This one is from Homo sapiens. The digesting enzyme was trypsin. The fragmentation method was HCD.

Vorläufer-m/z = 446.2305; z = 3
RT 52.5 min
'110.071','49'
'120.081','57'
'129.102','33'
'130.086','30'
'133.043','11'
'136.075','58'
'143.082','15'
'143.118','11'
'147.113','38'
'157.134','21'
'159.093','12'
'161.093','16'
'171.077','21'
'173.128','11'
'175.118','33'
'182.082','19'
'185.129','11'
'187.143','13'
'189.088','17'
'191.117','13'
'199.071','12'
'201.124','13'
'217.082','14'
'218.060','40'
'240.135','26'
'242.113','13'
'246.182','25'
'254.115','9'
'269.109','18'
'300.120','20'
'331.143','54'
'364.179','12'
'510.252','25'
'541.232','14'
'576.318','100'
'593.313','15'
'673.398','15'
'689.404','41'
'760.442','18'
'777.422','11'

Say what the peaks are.
147.113 is y1 | 246.182 is y2 | 576.318 is y5 | 689.404 is y6 | 760.442 is y7 | 189.088 is b2 | 129.102 is y1-H2O | 130.086 is y1-NH3 | 171.077 is b2-H2O | 300.120 is b3-H2O | 161.093 is a2 | 331.143 is internal-LGC[Carbamidomethyl] | 133.043 is C(cam) immonium

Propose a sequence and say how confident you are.
1) TSESTAALGC[Carbamidomethyl]LVK [0.99]

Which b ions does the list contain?
b2.

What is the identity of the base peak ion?
The peak at m/z 576.318 is assigned to y5, which represents the last 5 residues (GCLVK), charge 1+.

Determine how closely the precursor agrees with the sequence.
Using the theoretical m/z of 446.2307, one obtains an error of -0.6 ppm.

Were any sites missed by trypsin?
Missed sites: 0.